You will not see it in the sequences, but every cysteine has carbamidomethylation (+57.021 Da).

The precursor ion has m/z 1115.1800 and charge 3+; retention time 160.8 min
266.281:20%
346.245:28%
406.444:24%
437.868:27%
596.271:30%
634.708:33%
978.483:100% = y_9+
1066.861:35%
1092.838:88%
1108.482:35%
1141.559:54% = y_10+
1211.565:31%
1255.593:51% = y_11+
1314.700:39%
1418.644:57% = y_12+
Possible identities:
1) LTQENPLALDDQACQDLYNYSLECTGLAK - toss-up, 60%
2) none of these - toss-up, 40%
Neutral mass: 3342.518 Da

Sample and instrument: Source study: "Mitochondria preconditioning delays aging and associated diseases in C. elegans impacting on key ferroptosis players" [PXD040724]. The analysed material came from Caenorhabditis elegans. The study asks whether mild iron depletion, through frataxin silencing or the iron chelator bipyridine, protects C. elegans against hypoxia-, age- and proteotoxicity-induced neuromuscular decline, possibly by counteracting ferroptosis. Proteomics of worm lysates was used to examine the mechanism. About 4000 worms per sample lysed with a TissueLyser II, in-solution tryptic digestion, micro-SPE clean-up, LC-MS/MS on a Q Exactive. Recorded for this sample: material: whole worms; extract: tryptic digest of worm lysate. The proteins were cleaved with trypsin. Acquisition instrument: Q Exactive.